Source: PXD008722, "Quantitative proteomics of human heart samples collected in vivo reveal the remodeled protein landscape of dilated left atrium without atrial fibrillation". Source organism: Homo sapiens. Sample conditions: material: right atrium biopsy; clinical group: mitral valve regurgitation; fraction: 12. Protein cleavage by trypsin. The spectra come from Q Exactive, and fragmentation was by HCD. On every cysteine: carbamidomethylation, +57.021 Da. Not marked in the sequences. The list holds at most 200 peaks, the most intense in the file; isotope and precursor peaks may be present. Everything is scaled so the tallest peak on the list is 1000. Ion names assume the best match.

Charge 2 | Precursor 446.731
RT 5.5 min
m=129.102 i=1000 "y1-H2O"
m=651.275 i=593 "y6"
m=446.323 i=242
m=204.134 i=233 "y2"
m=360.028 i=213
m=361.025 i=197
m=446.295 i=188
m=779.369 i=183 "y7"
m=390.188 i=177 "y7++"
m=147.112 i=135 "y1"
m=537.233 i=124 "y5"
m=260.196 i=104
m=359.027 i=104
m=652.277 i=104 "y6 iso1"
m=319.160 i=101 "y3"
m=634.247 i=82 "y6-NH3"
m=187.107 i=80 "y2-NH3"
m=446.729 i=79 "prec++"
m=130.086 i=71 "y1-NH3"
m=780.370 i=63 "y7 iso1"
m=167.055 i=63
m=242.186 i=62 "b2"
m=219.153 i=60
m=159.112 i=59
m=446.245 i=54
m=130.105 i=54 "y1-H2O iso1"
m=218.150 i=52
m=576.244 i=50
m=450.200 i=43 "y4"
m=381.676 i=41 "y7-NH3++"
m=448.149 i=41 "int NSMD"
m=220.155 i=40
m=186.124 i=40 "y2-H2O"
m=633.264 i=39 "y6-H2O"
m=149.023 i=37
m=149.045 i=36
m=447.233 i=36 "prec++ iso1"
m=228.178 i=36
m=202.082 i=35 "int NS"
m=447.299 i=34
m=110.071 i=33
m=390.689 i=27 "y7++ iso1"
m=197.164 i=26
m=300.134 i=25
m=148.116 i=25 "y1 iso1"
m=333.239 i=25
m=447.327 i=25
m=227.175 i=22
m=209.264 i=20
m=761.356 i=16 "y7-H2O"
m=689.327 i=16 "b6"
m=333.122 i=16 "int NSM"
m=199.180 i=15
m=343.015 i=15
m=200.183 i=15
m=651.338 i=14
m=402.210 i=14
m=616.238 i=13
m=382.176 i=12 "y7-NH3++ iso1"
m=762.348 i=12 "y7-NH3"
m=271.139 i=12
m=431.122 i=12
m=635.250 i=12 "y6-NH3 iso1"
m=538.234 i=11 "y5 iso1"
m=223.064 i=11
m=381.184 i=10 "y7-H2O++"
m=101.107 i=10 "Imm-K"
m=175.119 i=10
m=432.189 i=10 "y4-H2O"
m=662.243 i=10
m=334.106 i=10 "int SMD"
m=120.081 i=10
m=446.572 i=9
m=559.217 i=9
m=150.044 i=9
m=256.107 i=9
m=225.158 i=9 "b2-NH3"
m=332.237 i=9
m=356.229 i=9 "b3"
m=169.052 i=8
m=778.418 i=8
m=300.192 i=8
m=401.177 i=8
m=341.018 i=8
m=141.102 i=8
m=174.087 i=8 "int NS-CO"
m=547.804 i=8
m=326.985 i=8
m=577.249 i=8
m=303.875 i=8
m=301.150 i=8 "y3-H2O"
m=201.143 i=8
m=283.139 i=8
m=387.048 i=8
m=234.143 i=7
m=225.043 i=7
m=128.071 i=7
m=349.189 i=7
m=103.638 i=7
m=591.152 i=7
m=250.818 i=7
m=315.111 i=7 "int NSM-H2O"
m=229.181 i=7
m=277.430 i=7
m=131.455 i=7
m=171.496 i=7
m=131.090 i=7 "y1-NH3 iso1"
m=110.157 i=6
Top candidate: IKNSMDGK
Confidence: confident, 99%
Modifications: none | Monoisotopic mass: 891.4484 Da | Matched intensity: 63% | Protein match: Exocyst complex component 5 (EXOC5, O00471)